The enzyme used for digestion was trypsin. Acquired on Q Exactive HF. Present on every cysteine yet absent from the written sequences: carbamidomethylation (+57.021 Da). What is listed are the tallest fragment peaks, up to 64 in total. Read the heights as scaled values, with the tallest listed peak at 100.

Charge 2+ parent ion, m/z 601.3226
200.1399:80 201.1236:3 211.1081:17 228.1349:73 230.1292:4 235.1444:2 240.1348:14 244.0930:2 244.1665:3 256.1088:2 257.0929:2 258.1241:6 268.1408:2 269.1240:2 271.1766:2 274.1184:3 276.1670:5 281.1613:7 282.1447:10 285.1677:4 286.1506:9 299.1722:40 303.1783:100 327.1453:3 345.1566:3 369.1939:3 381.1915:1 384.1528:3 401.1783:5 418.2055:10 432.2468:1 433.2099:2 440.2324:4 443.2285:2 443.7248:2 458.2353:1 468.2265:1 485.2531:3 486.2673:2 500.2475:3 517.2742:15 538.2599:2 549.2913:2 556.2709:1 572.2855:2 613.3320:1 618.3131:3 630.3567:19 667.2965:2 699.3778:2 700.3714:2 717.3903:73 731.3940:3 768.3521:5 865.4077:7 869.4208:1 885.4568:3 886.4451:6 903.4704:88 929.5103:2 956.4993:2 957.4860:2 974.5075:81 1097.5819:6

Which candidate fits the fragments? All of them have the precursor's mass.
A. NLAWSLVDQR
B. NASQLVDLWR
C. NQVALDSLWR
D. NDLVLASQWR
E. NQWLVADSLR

Answer: A

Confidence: 0.99
Fragment matches:
- 303.18: y2+
- 418.21: y3+
- 517.27: y4+
- 630.36: y5+
- 717.39: y6+
- 903.47: y7+
- 974.51: y8+
- 228.13: b2+
- 299.17: b3+
- 485.25: b4+
- 572.29: b5+
- 285.17: y2-H2O+
- 286.15: y2-NH3+
- 401.18: y3-NH3+
- 500.25: y4-NH3+
- 613.33: y5-NH3+
- 699.38: y6-H2O+
- 885.46: y7-H2O+
- 886.45: y7-NH3+
- 443.72: y7-NH3++
- 956.50: y8-H2O+
- 957.49: y8-NH3+
- 211.11: b2-NH3+
- 281.16: b3-H2O+
- 282.14: b3-NH3+
- 468.23: b4-NH3+
- 200.14: a2+
- 271.18: a3+
- 201.12: internal SL
- 230.13: internal AW-CO
- 244.09: internal DQ
- 256.11: internal WS-H2O
- 258.12: internal AW
- 274.12: internal WS
- 327.15: internal AWS-H2O
- 345.16: internal AWS